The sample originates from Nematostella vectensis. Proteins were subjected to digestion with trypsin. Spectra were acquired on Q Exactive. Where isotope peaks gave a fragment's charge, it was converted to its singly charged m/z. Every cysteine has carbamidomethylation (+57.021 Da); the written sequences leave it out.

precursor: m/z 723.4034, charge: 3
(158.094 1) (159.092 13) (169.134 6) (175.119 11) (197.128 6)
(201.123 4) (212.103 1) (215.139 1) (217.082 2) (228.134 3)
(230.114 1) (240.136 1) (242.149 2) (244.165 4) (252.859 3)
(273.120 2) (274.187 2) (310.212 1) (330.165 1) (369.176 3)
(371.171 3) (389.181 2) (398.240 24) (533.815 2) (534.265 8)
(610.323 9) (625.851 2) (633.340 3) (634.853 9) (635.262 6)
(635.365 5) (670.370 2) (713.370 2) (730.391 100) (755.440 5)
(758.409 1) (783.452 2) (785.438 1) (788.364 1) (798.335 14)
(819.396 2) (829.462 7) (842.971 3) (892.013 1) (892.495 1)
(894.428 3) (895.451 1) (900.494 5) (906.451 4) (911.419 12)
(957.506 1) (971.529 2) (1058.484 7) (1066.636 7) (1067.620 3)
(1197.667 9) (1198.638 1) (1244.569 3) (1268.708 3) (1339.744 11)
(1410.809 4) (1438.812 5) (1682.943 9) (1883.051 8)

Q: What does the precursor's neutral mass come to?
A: 2167.188 Da = 3 × (m/z − 1.00728).

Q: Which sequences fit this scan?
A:
- GDLTVLRPTLMAAVPVIMDR - 99%

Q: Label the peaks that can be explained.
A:
175.119: y(1)
534.265: y(4)
633.340: y(5)
730.391: y(6)
829.462: y(7)
900.494: y(8)
971.529: y(9)
785.438: y(14)^2+
1682.943: y(15)
1883.051: y(17)
755.440: b(7)
1066.636: b(10)
533.815: b(10)^2+
1197.667: b(11)
1268.708: b(12)
634.853: b(12)^2+
1339.744: b(13)
670.370: b(13)^2+
1438.812: b(14)
158.094: y(1)-NH3
273.120: y(2)-NH3
713.370: y(6)-NH3
1198.638: y(11)-NH3
369.176: b(4)-H2O
625.851: b(12)-H2O^2+
1410.809: a(14)
169.134: internal VP-CO
197.128: internal VP
201.123: internal TV
215.139: internal LT
242.149: internal AAV
310.212: internal PVI
330.165: internal DLT

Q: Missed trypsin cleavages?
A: It has none.

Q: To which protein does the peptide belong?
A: long-chain-fatty-acid--CoA ligase (NEMVEDRAFT_v1g195566, A7T2D4), residues 359 to 378.

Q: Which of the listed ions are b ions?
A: b7, b10, b11, b12, b13 and b14.

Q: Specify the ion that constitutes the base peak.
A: m/z 730.391 is identified as y(6), representing the last 6 residues (PVIMDR), charge 1+.